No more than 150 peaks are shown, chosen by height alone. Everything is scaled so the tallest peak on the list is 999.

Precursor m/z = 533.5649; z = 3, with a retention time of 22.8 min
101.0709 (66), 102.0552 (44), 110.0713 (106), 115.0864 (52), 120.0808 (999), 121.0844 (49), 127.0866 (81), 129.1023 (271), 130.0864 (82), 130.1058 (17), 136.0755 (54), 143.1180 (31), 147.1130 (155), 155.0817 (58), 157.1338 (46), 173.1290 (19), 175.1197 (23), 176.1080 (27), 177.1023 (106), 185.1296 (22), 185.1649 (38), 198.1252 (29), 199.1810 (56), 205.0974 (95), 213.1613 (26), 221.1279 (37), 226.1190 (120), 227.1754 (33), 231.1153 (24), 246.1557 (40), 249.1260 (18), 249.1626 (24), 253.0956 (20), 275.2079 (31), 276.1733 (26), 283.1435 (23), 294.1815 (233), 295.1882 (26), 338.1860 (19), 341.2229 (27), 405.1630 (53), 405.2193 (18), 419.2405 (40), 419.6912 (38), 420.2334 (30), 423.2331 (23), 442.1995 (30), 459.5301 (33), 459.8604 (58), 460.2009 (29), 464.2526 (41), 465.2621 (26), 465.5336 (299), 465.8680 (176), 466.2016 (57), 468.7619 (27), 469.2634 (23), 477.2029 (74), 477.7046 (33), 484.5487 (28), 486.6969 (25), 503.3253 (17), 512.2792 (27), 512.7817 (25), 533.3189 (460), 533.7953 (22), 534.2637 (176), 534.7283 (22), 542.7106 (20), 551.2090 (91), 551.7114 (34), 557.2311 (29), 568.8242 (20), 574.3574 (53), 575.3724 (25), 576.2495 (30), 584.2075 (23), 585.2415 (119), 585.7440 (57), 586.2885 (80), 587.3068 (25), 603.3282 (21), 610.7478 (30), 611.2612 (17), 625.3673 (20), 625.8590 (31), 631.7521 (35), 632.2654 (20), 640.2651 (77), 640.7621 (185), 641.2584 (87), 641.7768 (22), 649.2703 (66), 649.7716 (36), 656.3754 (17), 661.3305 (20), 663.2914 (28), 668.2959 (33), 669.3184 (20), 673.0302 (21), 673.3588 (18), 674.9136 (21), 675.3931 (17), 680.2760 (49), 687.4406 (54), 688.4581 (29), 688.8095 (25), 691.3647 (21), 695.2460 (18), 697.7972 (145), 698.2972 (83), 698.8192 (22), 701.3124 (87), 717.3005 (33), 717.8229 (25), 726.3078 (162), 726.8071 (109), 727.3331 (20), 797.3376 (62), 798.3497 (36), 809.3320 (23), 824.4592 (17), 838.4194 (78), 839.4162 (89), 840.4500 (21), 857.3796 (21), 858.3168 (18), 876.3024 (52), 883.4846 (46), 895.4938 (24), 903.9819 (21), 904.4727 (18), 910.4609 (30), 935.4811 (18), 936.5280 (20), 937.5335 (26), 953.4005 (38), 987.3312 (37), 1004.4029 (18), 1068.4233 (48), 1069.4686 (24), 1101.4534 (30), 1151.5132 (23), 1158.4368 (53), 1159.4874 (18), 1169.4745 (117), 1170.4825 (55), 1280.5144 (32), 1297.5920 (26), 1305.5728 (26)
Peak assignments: 147.1130 [y(1) +K]; 294.1815 [y(2) +F]; 586.2885 [y(4) +YE]; 701.3124 [y(5) +D]; 419.6912 [y(6)^2+ +H]; 953.4005 [y(7) +D]; 477.2029 [y(7)^2+]; 1068.4233 [y(8) +D]; 1169.4745 [y(9) +T]; 585.2415 [y(9)^2+]; 649.2703 [y(10)^2+ +Q]; 697.7972 [y(11)^2+ +P]; 465.5336 [y(11)^3+]; 726.3078 [y(12)^2+ +G]; 205.0974 [b(2) +FG]; 129.1023 [y(1)-H2O]; 130.0864 [y(1)-NH3]; 276.1733 [y(2)-H2O]; 1280.5144 [y(10)-NH3]; 640.2651 [y(10)-H2O^2+]; 640.7621 [y(10)-NH3^2+]; 717.3005 [y(12)-H2O^2+]; 177.1023 [a(2)]; 127.0866 [internal-GP-CO]; 155.0817 [internal-GP]; 198.1252 [internal-PQ-CO]; 226.1190 [internal-PQ]; 253.0956 [internal-DH]; 101.0709 [Q immonium]; 102.0552 [E immonium]; 110.0713 [H immonium]; 120.0808 [F immonium]; 136.0755 [Y immonium]; 121.0844 [F immonium isotope]; 130.1058 [y(1)-H2O isotope]; 295.1882 [y(2) isotope]; 465.8680 [y(11)^3+ isotope]; 466.2016 [y(11)^3+ 2nd isotope]; 477.7046 [y(7)^2+ isotope]; 585.7440 [y(9)^2+ isotope]; 641.2584 [y(10)-NH3^2+ isotope]; 649.7716 [y(10)^2+ isotope]; 698.2972 [y(11)^2+ isotope]; 726.8071 [y(12)^2+ isotope]; 1170.4825 [y(9) isotope]
Peptide matches:
  FGPQTDDHDYEFK - 0.99
PTMs: none
Error: +2.7 ppm
Bond coverage: 11 of 12
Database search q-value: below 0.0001
Source protein: Translation initiation factor IF-3 (Celly_2406, F0RHF7)
Location: 58-70
Taxon: Cellulophaga lytica
Measured neutral mass: 1597.673 Da

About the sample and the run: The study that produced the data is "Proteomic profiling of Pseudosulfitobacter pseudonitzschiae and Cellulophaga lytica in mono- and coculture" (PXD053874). Organisms in this study: Cellulophaga lytica and Pseudosulfitobacter pseudonitzschiae. The study examines how coculture on agar affects the proteomes of the marine bacteria Pseudosulfitobacter pseudonitzschiae SW and Cellulophaga lytica PlyA2, which interact through microbial hitchhiking. Monocultures of each strain and cocultures were grown on rich marine agar, with four biological replicate plates per condition, and analysed by label-free shotgun proteomics. Cells harvested from RMAR agar plates, lysed in SDS/DTT buffer by sonication, digested using protein aggregation capture on microparticles; nano-LC (nLC1000) Orbitrap Exploris 480 data-dependent MS/MS, label-free quantification with MaxQuant. Recorded for this sample: material: cells from agar colonies; medium: RMAR agar (1.2% agar). The proteins had been digested by trypsin. Setup: Orbitrap Exploris 480, HCD.